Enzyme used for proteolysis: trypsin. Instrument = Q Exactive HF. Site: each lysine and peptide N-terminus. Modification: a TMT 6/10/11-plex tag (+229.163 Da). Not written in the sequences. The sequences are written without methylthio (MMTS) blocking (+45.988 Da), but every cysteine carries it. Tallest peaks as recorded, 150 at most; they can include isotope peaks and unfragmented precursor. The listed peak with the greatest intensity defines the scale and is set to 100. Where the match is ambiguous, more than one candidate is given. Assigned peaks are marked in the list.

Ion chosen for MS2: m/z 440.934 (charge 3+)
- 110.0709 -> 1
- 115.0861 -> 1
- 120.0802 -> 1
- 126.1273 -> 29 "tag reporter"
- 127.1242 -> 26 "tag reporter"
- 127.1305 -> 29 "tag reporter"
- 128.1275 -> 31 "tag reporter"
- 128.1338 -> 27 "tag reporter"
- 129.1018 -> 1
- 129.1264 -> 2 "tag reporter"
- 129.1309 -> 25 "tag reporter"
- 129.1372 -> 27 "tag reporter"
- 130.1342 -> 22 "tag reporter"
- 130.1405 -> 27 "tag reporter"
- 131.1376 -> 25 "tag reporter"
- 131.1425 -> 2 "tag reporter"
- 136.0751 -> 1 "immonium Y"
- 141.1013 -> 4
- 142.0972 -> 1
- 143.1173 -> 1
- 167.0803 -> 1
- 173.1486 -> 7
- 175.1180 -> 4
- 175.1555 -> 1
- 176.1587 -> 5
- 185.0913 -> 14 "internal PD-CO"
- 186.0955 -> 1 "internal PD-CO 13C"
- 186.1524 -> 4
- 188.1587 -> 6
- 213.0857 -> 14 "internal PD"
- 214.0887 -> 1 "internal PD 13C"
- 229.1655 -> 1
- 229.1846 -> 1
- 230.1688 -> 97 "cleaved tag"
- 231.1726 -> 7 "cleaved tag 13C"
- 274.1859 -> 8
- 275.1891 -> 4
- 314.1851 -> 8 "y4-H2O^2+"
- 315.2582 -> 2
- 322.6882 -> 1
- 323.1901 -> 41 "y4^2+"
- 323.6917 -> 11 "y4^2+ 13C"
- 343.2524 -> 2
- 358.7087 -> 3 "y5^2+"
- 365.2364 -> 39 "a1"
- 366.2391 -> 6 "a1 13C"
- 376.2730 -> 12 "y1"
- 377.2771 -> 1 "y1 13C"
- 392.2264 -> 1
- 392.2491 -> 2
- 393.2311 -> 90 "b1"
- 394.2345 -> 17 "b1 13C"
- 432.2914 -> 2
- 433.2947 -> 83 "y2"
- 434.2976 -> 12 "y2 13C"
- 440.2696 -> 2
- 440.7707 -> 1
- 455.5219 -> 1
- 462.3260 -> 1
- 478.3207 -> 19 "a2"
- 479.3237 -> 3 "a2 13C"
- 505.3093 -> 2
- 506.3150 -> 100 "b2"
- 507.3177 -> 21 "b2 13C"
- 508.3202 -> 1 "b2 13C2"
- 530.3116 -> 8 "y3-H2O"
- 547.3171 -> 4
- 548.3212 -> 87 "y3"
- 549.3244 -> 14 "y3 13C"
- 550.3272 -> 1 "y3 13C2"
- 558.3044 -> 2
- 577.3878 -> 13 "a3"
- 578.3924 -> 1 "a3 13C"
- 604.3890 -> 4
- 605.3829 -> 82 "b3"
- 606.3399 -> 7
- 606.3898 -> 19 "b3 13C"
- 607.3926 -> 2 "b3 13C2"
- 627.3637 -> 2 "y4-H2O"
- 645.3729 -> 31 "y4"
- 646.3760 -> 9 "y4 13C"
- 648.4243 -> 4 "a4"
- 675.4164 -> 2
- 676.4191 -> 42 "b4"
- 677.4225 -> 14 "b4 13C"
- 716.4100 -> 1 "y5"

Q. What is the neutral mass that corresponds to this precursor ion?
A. Evaluating 3 × (m/z − 1.00728) gives 1319.780 Da.

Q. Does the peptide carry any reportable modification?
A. No modifications to list.

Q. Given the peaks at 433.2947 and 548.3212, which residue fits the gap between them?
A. Here the gap is 115.0265, a match for aspartate (D) with its residue mass of 115.0269.

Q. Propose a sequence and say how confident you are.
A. YLVAPDGK
Assignment confidence: very strong